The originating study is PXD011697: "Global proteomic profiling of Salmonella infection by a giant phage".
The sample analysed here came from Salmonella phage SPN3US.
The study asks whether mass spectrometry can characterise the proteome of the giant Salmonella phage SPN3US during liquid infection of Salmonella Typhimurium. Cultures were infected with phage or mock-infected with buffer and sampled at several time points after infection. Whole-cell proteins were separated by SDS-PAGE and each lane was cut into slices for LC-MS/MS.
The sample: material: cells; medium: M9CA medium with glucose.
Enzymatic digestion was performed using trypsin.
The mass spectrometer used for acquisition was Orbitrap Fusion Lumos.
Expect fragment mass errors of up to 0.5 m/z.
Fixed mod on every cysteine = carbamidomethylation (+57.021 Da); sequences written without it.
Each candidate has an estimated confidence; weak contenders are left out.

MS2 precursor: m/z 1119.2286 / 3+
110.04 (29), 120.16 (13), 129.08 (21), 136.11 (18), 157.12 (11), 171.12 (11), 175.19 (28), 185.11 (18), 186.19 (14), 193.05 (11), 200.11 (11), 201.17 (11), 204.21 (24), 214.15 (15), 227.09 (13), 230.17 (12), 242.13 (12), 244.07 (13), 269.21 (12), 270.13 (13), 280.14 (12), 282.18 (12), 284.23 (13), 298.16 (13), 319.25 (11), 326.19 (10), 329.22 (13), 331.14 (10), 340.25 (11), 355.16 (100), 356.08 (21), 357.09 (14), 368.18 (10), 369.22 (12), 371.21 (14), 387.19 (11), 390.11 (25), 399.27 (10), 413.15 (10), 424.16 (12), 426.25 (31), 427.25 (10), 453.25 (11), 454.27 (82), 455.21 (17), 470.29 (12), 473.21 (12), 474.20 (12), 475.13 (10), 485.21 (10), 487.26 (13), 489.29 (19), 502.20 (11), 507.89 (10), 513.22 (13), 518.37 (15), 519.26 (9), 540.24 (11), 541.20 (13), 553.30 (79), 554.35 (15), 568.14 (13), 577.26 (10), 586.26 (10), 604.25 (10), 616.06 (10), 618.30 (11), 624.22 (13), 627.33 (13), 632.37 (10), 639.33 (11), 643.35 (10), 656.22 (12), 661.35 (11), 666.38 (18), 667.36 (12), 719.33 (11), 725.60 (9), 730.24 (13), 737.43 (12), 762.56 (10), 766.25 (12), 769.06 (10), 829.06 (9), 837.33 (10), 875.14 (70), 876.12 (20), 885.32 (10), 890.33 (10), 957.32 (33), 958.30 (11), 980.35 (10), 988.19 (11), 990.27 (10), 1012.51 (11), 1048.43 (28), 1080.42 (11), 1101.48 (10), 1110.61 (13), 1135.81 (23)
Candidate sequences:
1) (+26)-ASLGVVIAAGGYPGSYSTGDEIHGLPLEEVADGK (confidence 40%)
2) none of these (confidence 60%)
Observed mass: 3354.664 Da
Annotation:
204.21	y_2
319.25	y_3
390.11	y_4
489.29	y_5
618.30	y_6
957.32	y_9
890.33	y_17^2
185.11	b_2
298.16	b_3
355.16	b_4
454.27	b_5
553.30	b_6
666.38	b_7
737.43	b_8
129.08	y_1-H2O
280.14	b_3-H2O
157.12	a_2
270.13	a_3
426.25	a_5
110.04	immonium H
136.11	immonium Y
356.08	b_4 M+1
455.21	b_5 M+1
554.35	b_6 M+1
958.30	y_9 M+1